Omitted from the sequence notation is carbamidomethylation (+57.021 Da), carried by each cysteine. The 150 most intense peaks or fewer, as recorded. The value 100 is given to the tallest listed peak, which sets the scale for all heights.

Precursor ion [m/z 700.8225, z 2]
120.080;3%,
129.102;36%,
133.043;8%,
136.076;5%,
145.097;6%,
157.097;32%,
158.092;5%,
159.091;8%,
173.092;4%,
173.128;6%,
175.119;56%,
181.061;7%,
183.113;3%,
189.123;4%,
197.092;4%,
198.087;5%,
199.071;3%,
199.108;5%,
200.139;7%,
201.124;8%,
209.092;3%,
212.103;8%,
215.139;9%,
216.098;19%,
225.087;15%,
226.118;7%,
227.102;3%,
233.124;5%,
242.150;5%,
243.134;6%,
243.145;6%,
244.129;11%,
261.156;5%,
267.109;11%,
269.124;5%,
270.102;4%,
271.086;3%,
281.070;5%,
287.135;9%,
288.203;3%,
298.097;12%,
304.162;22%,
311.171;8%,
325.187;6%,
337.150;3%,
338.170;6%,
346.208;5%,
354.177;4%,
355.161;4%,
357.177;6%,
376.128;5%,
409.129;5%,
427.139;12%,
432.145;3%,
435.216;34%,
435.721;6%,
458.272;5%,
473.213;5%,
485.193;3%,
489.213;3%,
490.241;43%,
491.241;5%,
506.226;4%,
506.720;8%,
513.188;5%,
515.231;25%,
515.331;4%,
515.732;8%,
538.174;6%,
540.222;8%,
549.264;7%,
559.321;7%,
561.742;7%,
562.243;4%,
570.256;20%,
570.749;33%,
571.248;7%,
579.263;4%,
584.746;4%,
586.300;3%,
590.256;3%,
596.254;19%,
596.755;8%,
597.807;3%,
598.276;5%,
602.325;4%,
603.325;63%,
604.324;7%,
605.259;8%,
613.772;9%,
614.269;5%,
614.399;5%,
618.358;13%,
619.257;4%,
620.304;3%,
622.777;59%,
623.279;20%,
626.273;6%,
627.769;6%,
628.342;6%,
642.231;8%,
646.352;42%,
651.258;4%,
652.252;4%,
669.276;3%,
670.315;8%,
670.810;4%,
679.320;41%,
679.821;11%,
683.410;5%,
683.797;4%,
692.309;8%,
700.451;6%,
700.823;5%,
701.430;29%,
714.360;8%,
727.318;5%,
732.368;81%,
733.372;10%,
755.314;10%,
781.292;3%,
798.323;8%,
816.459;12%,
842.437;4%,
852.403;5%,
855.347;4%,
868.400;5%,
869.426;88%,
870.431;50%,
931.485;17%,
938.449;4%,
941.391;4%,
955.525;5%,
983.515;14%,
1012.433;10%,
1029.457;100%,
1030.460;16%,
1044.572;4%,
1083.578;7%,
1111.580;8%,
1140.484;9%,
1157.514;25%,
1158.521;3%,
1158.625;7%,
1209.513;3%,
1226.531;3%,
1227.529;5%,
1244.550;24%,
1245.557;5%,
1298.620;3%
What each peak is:
  175.12 y1
  304.16 y2
  490.24 y3
  603.33 y4
  732.37 y5
  869.43 y6
  435.22 y6²⁺
  1029.46 y7
  515.23 y7²⁺
  1157.51 y8
  579.26 y8²⁺
  1244.55 y9
  622.78 y9²⁺
  157.10 b1
  244.13 b2
  669.28 b5
  798.32 b6
  1226.53 b9
  613.77 b9²⁺
  158.09 y1-NH3
  287.14 y2-NH3
  473.21 y3-NH3
  586.30 y4-NH3
  714.36 y5-H2O
  852.40 y6-NH3
  1012.43 y7-NH3
  506.23 y7-H2O²⁺
  506.72 y7-NH3²⁺
  1140.48 y8-NH3
  570.26 y8-H2O²⁺
  570.75 y8-NH3²⁺
  1227.53 y9-NH3
  226.12 b2-H2O
  354.18 b3-H2O
  355.16 b3-NH3
  652.25 b5-NH3
  781.29 b6-NH3
  605.26 b9-NH3²⁺
  129.10 a1
  692.31 parent-NH3²⁺
  700.82 parent²⁺
  198.09 internal SQ-H2O
  215.14 internal EL-CO
  216.10 internal SQ
  243.13 internal EL
  267.11 internal HE
  270.10 internal CH-CO
  298.10 internal CH
  376.13 internal SQC
  409.13 internal CHE-H2O
  427.14 internal CHE
  513.19 internal SQCH
  540.22 internal CHEL
  133.04 immonium C(cam)
  159.09 immonium W
  435.72 y6²⁺ iso1
  491.24 y3 iso1
  515.73 y7²⁺ iso1
  571.25 y8-NH3²⁺ iso1
  604.32 y4 iso1
  614.27 b9²⁺ iso1
  623.28 y9²⁺ iso1
  733.37 y5 iso1
  870.43 y6 iso1
  1030.46 y7 iso1
  1158.52 y8 iso1
  1245.56 y9 iso1
Candidate peptides:
1) (+43.01)-LSQCHELWER 99%
Bond coverage: 9 of 9
Taxon: Homo sapiens
Precursor neutral mass: 1399.630 Da
Residues the ladder does not order: none

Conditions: This sample is of Homo sapiens origin. Experimental condition: clinical group: histologically normal; time: adult; material: CD4+ T cells; extract: basic reversed-phase peptide fractionation; method: basic reversed-phase fractionation, LTQ Orbitrap Elite; fraction: 01. The digest was prepared with trypsin. The peptide ions were fragmented by HCD.